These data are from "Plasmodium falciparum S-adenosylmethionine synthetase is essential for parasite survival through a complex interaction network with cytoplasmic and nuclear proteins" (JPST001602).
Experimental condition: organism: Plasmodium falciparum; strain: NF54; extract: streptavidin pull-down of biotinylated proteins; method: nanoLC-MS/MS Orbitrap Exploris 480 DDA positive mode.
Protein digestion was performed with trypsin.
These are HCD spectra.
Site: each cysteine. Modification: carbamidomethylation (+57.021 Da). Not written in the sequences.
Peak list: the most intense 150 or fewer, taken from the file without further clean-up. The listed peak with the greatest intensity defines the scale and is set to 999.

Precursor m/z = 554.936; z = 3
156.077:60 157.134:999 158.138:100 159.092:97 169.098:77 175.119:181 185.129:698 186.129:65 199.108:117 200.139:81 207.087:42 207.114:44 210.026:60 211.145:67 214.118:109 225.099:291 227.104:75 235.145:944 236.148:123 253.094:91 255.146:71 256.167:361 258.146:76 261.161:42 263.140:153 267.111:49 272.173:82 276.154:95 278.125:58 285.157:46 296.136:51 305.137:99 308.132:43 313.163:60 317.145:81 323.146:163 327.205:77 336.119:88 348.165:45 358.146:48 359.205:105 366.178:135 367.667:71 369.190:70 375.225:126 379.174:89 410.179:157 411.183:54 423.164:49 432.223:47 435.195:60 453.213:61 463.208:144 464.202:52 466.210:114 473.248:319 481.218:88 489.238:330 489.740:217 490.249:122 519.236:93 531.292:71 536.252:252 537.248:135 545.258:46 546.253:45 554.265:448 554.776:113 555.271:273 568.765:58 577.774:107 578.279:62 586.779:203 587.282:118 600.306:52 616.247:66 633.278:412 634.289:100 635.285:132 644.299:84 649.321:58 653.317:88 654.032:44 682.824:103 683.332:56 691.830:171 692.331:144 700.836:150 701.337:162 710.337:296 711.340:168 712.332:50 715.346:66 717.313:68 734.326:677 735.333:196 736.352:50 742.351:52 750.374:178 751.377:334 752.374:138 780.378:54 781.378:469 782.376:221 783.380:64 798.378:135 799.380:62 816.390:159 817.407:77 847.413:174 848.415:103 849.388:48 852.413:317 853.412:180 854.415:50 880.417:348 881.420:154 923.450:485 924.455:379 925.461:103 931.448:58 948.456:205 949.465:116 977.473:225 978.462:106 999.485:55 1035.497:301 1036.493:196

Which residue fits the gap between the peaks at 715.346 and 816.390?
Observed 101.044, residue mass 101.048, matched to threonine (T).

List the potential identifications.
YVLDHSTITCNSPR
Est. probability: 99%

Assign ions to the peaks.
y1 = 175.119, a2 = 235.145, a2 M+1 = 236.148, y2-NH3 = 255.146, b2 = 263.140, y2 = 272.173, y5++ = 317.145, y3 = 359.205, internal LDH = 366.178, y6++ = 367.667, internal LDHS = 453.213, y4 = 473.248, y10-H2O++ = 577.774, y10-H2O++ M+1 = 578.279, y10++ = 586.779, y10++ M+1 = 587.282, y5-NH3 = 616.247, y5 = 633.278, y11-H2O++ = 635.285, y11++ = 644.299, y12-H2O++ = 691.830, y12-H2O++ M+1 = 692.331, y12++ = 700.836, y12++ M+1 = 701.337, b6 = 715.346, y6 = 734.326, y6 M+1 = 735.333, y13++ = 750.374, b7-H2O = 798.378, b7-H2O M+1 = 799.380, b7 = 816.390, y7 = 847.413, y7 M+1 = 848.415, y8 = 948.456, y8 M+1 = 949.465, y9 = 1035.497, y9 M+1 = 1036.493
Likely interfering peptide: ALAAAGYDVEK (2+), giving b2 = 185.129, b3 = 256.167, y2 = 276.154, b4 = 327.205, y3 = 375.225, y4 = 490.249, y5 = 653.317, y6 = 710.337, y7 = 781.378, y8 = 852.413, y9 = 923.450